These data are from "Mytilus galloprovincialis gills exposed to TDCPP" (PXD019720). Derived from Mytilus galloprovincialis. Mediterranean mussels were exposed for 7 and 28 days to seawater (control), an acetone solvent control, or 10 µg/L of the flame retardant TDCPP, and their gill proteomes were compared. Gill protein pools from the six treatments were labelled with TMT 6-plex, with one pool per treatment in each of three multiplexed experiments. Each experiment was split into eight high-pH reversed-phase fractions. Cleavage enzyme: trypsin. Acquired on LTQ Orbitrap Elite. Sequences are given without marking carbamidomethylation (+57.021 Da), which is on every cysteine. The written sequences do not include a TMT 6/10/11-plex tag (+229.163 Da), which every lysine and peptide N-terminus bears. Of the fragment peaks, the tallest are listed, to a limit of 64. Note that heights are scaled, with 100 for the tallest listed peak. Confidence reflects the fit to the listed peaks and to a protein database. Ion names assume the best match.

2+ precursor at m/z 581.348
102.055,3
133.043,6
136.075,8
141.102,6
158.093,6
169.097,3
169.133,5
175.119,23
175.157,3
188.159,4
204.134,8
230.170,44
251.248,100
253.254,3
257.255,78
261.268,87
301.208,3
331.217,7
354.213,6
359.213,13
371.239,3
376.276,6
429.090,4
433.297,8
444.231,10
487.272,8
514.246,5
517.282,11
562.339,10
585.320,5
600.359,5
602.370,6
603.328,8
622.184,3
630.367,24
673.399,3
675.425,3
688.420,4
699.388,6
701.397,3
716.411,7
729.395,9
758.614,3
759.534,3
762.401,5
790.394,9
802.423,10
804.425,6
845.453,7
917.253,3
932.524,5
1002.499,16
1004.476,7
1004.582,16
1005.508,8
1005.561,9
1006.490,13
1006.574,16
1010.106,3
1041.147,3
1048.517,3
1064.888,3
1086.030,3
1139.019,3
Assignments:
whole tag	230.170
y3	562.339
b5	729.395
y2	433.297
b3	487.272
y1	376.276
b4	600.359
imm(E)	102.055
b1	301.208
y4	675.425
Sequences that fit: {"AADIEGK": 0.90}
Theoretical neutral mass: 1160.6807 Da
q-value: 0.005
Neutral mass: 1160.681 Da